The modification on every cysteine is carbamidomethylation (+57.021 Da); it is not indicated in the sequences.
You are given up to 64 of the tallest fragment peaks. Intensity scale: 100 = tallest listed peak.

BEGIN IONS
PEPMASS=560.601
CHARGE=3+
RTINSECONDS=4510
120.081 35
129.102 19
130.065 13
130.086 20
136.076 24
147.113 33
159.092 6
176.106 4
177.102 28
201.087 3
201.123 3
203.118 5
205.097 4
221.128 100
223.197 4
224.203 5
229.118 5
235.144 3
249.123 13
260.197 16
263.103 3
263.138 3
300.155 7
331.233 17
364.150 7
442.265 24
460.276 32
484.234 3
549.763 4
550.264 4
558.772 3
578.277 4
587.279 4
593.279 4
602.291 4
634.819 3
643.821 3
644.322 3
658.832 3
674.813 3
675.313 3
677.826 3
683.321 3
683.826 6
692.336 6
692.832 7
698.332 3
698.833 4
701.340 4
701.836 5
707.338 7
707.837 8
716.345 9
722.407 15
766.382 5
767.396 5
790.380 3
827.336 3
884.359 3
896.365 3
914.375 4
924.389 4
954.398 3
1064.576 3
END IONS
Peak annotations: none
ID: unknown
Measured neutral mass: 1678.781 Da

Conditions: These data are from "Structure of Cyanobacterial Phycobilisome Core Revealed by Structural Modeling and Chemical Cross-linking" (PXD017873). Sample organism: Synechocystis sp. PCC 6803 substr. GT-S. The sample: treatment: BS3 chemical cross-linking. Proteins were subjected to digestion with trypsin. Instrument | Q Exactive HF.